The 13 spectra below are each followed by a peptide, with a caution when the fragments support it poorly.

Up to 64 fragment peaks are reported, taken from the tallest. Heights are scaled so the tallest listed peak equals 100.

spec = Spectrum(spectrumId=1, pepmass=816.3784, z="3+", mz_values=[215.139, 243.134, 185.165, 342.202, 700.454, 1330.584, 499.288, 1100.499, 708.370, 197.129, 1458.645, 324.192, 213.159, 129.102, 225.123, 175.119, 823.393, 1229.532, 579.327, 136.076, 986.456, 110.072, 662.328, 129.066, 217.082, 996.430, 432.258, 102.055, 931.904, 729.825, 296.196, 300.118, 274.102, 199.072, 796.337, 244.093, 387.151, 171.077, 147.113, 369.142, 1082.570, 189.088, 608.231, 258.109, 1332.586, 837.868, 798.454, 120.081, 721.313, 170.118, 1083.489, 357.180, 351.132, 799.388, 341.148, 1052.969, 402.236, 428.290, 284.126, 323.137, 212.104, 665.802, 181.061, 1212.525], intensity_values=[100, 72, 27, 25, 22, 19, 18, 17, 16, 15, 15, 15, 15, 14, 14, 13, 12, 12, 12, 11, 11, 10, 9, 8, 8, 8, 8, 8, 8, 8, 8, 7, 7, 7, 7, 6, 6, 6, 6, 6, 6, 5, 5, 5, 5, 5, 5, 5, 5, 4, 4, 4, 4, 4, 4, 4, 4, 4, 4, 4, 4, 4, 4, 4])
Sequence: EIVIESTSEGATENYDEFREK picked at isotope +1 99%
Elemental formula: C104H160N26O42
Bonds covered: 15 of 20
Labelled peaks: a2 215.139, b2 243.134, internal IV-CO 185.165, b3 342.202, y10 1330.584, y8 1100.499, y5 708.370, y12 1458.645, b3-H2O 324.192, internal IV 213.159, y1-H2O 129.102, b2-H2O 225.123, y6 823.393, y9 1229.532, y4 579.327, imm Y 136.076, y7 986.456, internal GA 129.066, internal ES 217.082, y17++ 996.430, y3 432.258, a1 102.055, y16++ 931.904, y12++ 729.825, internal SEG 274.102, internal ES-H2O 199.072, internal EN 244.093, internal ST-H2O 171.077, y1 147.113, internal ST 189.088, internal EGA 258.109, y14++ 837.868, imm F 120.081, y12-NH3++ 721.313, y8-NH3 1083.489, y18++ 1052.969, y10++ 665.802, y9-NH3 1212.525

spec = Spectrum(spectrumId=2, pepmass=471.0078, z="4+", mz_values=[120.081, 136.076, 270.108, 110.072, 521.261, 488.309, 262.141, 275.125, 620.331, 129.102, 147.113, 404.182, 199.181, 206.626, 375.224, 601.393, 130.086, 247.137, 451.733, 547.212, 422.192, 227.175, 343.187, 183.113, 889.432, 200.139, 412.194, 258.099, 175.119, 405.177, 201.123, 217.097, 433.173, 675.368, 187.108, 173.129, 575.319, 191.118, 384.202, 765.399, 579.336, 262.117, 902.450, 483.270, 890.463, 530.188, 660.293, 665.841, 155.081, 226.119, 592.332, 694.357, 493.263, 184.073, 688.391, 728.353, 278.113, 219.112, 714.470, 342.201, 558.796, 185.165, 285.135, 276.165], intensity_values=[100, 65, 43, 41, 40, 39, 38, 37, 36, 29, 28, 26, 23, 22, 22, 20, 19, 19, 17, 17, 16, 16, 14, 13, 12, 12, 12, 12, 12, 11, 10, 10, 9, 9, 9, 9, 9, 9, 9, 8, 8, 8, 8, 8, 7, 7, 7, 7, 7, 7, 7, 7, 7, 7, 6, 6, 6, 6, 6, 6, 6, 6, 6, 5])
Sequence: HHFVVPGDYNLILLDK picked at isotope +1 95%
Elemental formula: C89H134N22O23
Bonds covered: 11 of 15
Labelled peaks: imm F 120.081, imm Y 136.076, internal PGD 270.108, imm H 110.072, b4 521.261, y4 488.309, y2 262.141, b2 275.125, b5 620.331, y1-H2O 129.102, y1 147.113, b3-H2O 404.182, internal LI-CO 199.181, y3 375.224, y5 601.393, y1-NH3 130.086, internal PGDYN 547.212, b3 422.192, internal LI 227.175, b8 889.432, internal PGDY 433.173, internal HFV 384.202, internal HFVV 483.270, internal PG 155.081, a5 592.332, internal YN 278.113, y6 714.470, internal LLD 342.201, internal HF 285.135

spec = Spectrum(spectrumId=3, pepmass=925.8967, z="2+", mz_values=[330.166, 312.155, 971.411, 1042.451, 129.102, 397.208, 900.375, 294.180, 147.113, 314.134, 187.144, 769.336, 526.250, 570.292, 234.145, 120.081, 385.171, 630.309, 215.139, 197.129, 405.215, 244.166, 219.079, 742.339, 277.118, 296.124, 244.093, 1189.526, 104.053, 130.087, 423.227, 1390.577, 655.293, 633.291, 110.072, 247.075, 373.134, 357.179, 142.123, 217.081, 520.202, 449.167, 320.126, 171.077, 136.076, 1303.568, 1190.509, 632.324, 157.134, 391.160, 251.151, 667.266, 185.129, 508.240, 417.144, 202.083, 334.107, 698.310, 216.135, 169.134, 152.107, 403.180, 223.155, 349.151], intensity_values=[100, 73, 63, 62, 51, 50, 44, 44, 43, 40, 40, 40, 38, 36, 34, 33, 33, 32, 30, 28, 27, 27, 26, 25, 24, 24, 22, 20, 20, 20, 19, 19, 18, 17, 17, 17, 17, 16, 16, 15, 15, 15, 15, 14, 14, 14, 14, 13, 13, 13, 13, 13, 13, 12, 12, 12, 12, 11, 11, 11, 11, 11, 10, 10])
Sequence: LTDMSNFAAMNEEYSK 99%
Elemental formula: C78H119N19O29S2
Precursor error: -4.0 ppm
Bonds covered: 13 of 15
Labelled peaks: b3 330.166, b3-H2O 312.155, y8 971.411, y9 1042.451, y1-H2O 129.102, y3 397.208, y7 900.375, y1 147.113, a2 187.144, y6 769.336, y4 526.250, y2 234.145, imm F 120.081, b2 215.139, b2-H2O 197.129, internal MS 219.079, internal NE 244.093, y10 1189.526, imm M 104.053, y1-NH3 130.087, y5 655.293, internal DM 247.075, internal NEE 373.134, internal TD 217.081, imm Y 136.076, y11 1303.568, y4-H2O 508.240, internal SN 202.083, internal DMS 334.107, y2-H2O 216.135, internal SNF 349.151

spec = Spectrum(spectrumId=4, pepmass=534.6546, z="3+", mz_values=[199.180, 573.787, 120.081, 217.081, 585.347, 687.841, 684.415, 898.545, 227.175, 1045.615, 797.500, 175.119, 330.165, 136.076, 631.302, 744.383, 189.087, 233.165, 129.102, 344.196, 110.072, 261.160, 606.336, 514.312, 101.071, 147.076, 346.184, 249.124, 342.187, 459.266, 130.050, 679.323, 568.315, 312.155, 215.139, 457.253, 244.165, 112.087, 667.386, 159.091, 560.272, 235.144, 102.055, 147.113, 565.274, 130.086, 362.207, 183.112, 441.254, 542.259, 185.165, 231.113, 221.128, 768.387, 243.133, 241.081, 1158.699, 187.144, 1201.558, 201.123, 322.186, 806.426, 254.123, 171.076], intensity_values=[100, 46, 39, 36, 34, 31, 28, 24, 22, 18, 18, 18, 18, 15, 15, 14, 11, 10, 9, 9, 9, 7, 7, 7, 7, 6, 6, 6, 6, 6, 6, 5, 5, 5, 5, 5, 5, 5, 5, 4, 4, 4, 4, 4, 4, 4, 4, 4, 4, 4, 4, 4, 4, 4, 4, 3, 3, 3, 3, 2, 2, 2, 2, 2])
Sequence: LISEIFTLVANRPK picked at isotope +1 99%
Elemental formula: C74H125N19O20
Bonds covered: 10 of 13
Labelled peaks: a2 199.180, imm F 120.081, internal SE 217.081, y5 585.347, y6 684.415, y8 898.545, b2 227.175, y9 1045.615, y7 797.500, internal ISE 330.165, internal SE-CO 189.087, internal IF-CO 233.165, y1-H2O 129.102, internal IFT-H2O 344.196, internal IF 261.160, y4 514.312, internal FT 249.124, internal ANR 342.187, y5-NH3 568.315, internal ISE-H2O 312.155, internal TL 215.139, y2 244.165, imm R-NH3 112.087, y6-NH3 667.386, imm E 102.055, y1 147.113, y1-NH3 130.086, internal IFT 362.207, internal IS-H2O 183.112, internal VANR 441.254, internal FT-H2O 231.113, internal FT-CO 221.128, internal EI 243.133, y10 1158.699, internal TL-CO 187.144, internal IS 201.123

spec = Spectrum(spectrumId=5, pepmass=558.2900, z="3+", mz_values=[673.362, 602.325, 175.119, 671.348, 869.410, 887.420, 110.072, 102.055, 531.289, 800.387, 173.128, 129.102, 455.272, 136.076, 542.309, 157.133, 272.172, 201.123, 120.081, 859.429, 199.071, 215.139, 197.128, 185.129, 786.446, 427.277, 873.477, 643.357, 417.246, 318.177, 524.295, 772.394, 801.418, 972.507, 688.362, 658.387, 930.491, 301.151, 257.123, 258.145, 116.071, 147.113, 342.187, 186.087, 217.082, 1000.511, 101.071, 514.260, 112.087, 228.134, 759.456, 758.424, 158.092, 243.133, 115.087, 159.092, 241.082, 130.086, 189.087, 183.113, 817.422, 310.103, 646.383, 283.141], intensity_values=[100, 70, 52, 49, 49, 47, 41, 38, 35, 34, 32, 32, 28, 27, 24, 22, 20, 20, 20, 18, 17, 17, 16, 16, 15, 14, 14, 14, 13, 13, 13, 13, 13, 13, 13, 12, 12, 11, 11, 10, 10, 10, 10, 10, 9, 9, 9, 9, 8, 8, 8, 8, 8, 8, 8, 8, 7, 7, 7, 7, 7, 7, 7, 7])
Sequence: RANLSEESLAANVE(+14.02)R 90%
Elemental formula: C68H117N23O26
Precursor error: -3.5 ppm
Bonds covered: 12 of 14
Labelled peaks: y6 673.362, y5 602.325, y1 175.119, b6 671.348, b8-H2O 869.410, b8 887.420, imm E 102.055, y4 531.289, b7 800.387, internal LS-CO 173.128, b4 455.272, b5 542.309, internal LA-CO 157.133, internal LS 201.123, a8 859.429, internal SE-H2O 199.071, internal VE(+14.02)-CO 215.139, internal LA 185.129, y7 786.446, a4 427.277, y8 873.477, y3 417.246, y2 318.177, b5-H2O 524.295, a7 772.394, a9 972.507, y2-NH3 301.151, internal AAN 257.123, b3 342.187, internal AN 186.087, internal SE 217.082, b9 1000.511, y4-NH3 514.260, imm R-NH3 112.087, internal NL 228.134, y1-NH3 158.092, internal VE(+14.02) 243.133, internal SE-CO 189.087, internal LS-H2O 183.113

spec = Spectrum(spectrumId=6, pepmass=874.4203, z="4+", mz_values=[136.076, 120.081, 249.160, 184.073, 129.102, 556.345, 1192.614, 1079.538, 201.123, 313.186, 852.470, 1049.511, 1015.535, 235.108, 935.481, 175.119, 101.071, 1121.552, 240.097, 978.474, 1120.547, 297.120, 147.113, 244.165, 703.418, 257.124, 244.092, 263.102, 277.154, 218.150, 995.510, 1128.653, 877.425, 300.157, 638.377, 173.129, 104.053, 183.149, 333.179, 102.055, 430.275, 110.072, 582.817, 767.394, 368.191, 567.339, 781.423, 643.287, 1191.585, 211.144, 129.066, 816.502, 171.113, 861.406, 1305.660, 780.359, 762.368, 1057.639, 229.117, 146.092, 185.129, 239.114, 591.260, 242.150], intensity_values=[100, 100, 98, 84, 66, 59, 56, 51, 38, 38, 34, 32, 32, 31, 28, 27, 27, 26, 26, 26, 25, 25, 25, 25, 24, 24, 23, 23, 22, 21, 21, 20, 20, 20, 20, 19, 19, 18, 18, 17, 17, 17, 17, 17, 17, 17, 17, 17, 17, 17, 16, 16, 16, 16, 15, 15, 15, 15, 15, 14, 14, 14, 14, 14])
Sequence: ISVGIEHIDDIIADFDQSFANAAATSAKEEGEK picked at isotope +3 45%; alternatively ISVGIEHIDDIIADFDQ(+0.98)SFANAAATSAKEEGEK picked at isotope +2 30%; alternatively ISVGIEHIDDIIADFDQSFAN(+0.98)AAATSAKEEGEK picked at isotope +2 15%
Labelled peaks, taking the likeliest candidate: imm F 120.081, y1-H2O 129.102, b11 1192.614, b10 1079.538, b2 201.123, y10 1049.511, imm Q 101.071, y11 isotope 1121.552, y9 978.474, y11 1120.547, y1 147.113, internal ANA 257.124, y8 877.425, internal GIE 300.157, a2 173.129, y3 333.179, imm E 102.055, imm H 110.072, y12 1191.585, y17-NH3++ 861.406, y15++ 762.368, y5 591.260

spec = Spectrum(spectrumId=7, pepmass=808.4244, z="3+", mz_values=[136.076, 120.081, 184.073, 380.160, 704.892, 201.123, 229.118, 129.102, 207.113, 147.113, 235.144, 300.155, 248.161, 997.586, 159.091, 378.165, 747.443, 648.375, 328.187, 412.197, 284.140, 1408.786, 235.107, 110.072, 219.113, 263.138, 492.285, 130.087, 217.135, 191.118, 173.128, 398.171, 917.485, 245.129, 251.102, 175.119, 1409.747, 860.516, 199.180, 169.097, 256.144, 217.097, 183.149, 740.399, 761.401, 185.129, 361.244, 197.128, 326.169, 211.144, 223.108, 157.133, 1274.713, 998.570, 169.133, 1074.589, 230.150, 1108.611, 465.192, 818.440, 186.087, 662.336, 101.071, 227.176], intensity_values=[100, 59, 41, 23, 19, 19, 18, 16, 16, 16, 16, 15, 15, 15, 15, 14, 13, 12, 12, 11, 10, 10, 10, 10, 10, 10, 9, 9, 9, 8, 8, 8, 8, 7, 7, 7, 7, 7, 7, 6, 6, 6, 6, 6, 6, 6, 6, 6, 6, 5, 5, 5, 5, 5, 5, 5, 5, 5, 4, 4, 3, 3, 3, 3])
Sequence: FSYVDIAFAPWQHIVGVMLTK picked at isotope +1 99%
Elemental formula: C117H172N26O28S
Bonds covered: 10 of 20
Labelled peaks: imm Y 136.076, imm F 120.081, b3-H2O 380.160, y12++ 704.892, internal DI-CO 201.123, internal DI 229.118, y1-H2O 129.102, a2 207.113, y1 147.113, internal YV-CO 235.144, internal DIA 300.155, y2 248.161, y9 997.586, imm W 159.091, internal YVD 378.165, y7 747.443, y6 648.375, internal VDI 328.187, internal PWQ 412.197, internal PW 284.140, y12 1408.786, b2 235.107, imm H 110.072, internal AF 219.113, internal YV 263.138, y4 492.285, y1-NH3 130.087, internal AF-CO 191.118, b3 398.171, internal SY 251.102, internal AP 169.097, internal PW-CO 256.144, b2-H2O 217.097, internal IA 185.129, y3 361.244, internal SY-CO 223.108, internal IA-CO 157.133, y2-H2O 230.150, y10-NH3 1108.611, internal PWQHI 662.336, imm Q 101.071

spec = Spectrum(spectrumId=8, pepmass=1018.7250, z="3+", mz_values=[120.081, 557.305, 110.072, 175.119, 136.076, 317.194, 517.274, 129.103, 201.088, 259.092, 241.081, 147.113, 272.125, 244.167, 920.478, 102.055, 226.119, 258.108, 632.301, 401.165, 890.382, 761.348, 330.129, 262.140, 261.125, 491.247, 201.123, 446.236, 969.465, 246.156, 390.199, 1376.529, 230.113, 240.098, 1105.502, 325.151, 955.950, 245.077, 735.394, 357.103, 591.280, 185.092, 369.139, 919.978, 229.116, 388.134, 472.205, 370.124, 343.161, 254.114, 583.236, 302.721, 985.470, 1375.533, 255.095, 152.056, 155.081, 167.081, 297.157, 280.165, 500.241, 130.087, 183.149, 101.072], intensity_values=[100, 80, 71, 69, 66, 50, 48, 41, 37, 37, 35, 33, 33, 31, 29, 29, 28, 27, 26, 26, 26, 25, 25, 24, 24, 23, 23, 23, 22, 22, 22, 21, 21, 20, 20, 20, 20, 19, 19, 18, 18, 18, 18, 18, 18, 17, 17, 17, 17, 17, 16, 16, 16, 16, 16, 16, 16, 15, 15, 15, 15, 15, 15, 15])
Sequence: YDGPS(+79.97)DDDLS(+79.97)DEDLHIDEEAGLTGADK picked at isotope +2 60%
Labelled peaks: imm H 110.072, imm Y 136.076, y1-H2O 129.103, y1 147.113, imm E 102.055, y2 262.140, y5 491.247, y4 390.199, y11 1105.502, y1-NH3 130.087

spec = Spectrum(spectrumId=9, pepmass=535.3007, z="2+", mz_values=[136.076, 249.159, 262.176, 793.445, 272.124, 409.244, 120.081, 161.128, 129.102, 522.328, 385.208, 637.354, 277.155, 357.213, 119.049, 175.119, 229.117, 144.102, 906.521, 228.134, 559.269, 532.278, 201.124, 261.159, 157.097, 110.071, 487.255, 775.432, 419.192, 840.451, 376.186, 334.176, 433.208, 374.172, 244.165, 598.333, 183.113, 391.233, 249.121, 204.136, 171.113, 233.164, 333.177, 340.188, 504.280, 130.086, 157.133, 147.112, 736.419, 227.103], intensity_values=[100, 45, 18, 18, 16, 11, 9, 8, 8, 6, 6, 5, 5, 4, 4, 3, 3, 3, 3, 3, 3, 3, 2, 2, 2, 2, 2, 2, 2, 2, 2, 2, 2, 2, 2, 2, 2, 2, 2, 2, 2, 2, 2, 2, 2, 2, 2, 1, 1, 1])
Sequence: no reliable match

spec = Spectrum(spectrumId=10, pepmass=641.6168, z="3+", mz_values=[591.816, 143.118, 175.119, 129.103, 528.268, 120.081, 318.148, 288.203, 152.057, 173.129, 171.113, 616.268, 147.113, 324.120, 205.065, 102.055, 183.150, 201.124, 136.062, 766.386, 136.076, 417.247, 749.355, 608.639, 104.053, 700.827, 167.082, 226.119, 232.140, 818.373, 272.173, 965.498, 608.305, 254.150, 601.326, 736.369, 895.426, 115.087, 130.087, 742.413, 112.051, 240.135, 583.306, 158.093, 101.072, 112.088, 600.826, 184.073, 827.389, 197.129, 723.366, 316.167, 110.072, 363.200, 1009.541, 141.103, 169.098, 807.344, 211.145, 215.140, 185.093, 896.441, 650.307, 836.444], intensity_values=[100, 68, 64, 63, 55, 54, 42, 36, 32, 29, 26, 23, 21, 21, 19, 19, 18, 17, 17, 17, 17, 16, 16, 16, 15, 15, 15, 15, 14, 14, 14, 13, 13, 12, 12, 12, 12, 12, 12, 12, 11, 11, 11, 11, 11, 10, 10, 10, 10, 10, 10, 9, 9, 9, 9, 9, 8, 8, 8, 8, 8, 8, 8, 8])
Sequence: AVSS(+79.97)PTEDYRPFESTR picked at isotope +1 65%; alternatively AVS(+79.97)SPTEDYRPFESTR picked at isotope +1 30%
Labelled peaks, taking the likeliest candidate: a2 143.118, y1 175.119, y8++ 528.268, imm F 120.081, b2 171.113, imm E 102.055, imm Y 136.076, y12++ 749.355, y11++ 700.827, y6 736.369, b3-H2O 240.135, y1-NH3 158.093, imm R-NH3 112.088, y14-H3PO4++ 827.389, y3 363.200, y10++ 650.307

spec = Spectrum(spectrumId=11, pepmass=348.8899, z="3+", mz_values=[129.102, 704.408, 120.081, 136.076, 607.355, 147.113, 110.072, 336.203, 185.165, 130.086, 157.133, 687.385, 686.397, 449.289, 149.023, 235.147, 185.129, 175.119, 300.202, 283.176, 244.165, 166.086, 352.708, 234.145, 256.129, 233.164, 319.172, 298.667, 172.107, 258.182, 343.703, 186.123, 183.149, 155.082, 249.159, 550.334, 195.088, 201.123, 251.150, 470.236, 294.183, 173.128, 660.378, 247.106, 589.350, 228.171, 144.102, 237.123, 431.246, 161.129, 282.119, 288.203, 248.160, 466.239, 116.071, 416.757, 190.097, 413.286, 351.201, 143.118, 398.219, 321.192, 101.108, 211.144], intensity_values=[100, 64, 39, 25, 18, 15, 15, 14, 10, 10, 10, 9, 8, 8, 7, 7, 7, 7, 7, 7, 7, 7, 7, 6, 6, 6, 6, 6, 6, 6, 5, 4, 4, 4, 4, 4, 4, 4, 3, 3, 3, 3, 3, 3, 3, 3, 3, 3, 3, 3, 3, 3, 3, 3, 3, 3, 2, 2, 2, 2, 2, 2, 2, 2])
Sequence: LVKPGTLFR(+14.02) 85%
Elemental formula: C50H85N13O11
Precursor error: -1.2 ppm
Bonds covered: 6 of 8
Labelled peaks: y6 704.408, imm F 120.081, y5 607.355, y2 336.203, a2 185.165, y6-NH3 687.385, y6-H2O 686.397, y3 449.289, internal KPG 283.176, y6++ 352.708, internal PGT 256.129, y1-NH3 172.107, y6-H2O++ 343.703, y4 550.334, y5-H2O 589.350, y7++ 416.757, imm K 101.108, b4-NH3++ 211.144

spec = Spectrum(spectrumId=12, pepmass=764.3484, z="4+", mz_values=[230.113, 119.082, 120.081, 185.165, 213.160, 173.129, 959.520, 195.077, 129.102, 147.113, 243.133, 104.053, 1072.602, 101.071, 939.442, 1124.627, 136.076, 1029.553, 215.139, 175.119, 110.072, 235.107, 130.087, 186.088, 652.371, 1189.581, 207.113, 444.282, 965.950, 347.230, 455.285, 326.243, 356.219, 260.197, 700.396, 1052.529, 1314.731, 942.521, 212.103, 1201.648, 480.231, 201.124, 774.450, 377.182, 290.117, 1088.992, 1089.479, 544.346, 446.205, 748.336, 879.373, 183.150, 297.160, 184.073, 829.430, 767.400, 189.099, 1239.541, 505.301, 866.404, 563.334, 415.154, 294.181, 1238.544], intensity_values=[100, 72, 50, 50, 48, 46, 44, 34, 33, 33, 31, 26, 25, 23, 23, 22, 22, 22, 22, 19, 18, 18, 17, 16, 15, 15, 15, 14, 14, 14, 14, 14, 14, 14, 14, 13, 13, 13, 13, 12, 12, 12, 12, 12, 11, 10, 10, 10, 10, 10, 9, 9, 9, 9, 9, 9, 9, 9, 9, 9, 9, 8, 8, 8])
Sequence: TQFSIGGGQDMAQFEHEHLGDDFSASLK picked at isotope +2 98%
Elemental formula: C132H194N36O46S
Bonds covered: 15 of 27
Labelled peaks: b2 230.113, imm F 120.081, y1-H2O 129.102, y1 147.113, imm M 104.053, imm Q 101.071, y9 939.442, imm H 110.072, y1-NH3 130.087, y6 652.371, y11 1189.581, y17++ 965.950, y3 347.230, y2 260.197, y10 1052.529, b2-H2O 212.103, y4-NH3++ 201.124, b3 377.182, y19++ 1088.992, b4-H2O 446.205, y7 767.400, y5 505.301, y15++ 866.404, y23++ 1238.544

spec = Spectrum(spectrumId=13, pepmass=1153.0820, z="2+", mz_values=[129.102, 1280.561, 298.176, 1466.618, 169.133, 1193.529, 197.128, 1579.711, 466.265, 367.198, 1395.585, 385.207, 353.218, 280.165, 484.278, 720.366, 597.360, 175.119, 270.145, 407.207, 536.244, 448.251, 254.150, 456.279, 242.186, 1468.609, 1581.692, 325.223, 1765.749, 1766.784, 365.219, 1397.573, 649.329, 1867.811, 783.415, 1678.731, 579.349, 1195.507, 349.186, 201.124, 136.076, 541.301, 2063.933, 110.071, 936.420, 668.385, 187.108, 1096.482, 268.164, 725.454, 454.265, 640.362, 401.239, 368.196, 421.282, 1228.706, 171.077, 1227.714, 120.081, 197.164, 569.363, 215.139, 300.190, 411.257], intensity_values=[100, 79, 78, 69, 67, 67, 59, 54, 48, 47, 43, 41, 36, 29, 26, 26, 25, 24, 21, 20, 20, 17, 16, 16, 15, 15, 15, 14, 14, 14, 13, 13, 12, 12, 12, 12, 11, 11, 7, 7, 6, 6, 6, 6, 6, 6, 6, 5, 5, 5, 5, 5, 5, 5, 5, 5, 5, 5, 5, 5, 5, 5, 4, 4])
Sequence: LKPVTSVLADSPC(+57.02)SEAIETMR picked at isotope +1 98%
Elemental formula: C97H166N26O34S2
Bonds covered: 12 of 20
Labelled peaks: y11 1280.561, internal PVT 298.176, y13 1466.618, y10 1193.529, y14 1579.711, y12 1395.585, internal PVTS 385.207, internal PVT-H2O 280.165, internal PVTSV 484.278, y6 720.366, internal PVTSVL 597.360, y1 175.119, y3 407.207, y4 536.244, b2 242.186, internal KPV 325.223, y5 649.329, y9 1096.482, b7 725.454, internal TSVL 401.239, b4-NH3 421.282, internal SVL 300.190

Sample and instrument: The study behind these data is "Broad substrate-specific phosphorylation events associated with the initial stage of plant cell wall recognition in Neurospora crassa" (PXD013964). Species sampled: Neurospora crassa. Digestion was done with trypsin. Spectrometer: Q Exactive.